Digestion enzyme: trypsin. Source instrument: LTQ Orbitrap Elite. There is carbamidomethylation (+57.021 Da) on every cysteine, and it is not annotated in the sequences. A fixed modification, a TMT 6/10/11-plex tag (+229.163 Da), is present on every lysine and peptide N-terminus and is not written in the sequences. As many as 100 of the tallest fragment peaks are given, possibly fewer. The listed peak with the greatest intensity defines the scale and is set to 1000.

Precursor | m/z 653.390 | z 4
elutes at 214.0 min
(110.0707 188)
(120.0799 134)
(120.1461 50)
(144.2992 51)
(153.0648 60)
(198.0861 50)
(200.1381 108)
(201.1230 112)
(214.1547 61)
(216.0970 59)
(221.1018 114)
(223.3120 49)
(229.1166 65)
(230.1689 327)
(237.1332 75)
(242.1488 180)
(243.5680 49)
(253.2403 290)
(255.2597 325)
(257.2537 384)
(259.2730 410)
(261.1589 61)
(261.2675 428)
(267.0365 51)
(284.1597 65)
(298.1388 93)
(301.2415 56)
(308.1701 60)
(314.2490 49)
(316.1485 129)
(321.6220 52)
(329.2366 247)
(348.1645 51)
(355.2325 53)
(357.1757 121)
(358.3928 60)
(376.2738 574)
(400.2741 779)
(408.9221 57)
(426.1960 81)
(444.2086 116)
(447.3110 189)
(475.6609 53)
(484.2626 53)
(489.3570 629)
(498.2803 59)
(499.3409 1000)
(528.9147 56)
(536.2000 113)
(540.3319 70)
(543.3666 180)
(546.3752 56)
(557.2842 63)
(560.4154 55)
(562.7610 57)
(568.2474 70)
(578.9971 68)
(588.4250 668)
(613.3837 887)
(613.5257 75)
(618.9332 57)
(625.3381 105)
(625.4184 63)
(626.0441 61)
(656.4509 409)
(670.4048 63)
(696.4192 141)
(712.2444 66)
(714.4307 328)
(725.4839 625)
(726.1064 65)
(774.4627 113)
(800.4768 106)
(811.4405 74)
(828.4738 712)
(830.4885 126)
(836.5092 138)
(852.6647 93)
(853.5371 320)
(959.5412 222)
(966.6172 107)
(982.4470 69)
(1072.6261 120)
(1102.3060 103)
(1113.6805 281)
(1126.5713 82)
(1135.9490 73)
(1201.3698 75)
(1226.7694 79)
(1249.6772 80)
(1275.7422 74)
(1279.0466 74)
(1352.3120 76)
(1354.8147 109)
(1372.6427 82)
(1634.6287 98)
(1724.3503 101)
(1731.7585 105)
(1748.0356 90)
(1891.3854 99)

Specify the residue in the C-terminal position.
K, lysine.

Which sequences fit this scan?
VAVNTNISDLQIFLQHVIK
Estimated probability: 99%

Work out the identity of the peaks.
[(110.0707, "immonium H"), (120.0799, "immonium F"), (198.0861, "internal NT-H2O"), (201.1230, "internal IS"), (214.1547, "internal LQ-CO"), (216.0970, "internal NT"), (229.1166, "internal DL"), (230.1689, "whole tag"), (237.1332, "internal HV"), (242.1488, "internal LQ"), (261.1589, "internal IF"), (298.1388, "internal ISD-H2O"), (301.2415, "a1"), (316.1485, "internal ISD"), (329.2366, "b1"), (355.2325, "internal LQI"), (357.1757, "internal DLQ"), (376.2738, "y1"), (400.2741, "b2"), (444.2086, "internal SDLQ"), (489.3570, "y2"), (499.3409, "b3"), (588.4250, "y3"), (613.3837, "b4"), (696.4192, "b5-H2O"), (714.4307, "b5"), (725.4839, "y4"), (800.4768, "a6"), (811.4405, "b6-NH3"), (828.4738, "b6"), (836.5092, "y5-NH3"), (853.5371, "y5"), (966.6172, "y6"), (1226.7694, "y8")]

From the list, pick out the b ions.
b1, b2, b3, b4, b5 and b6.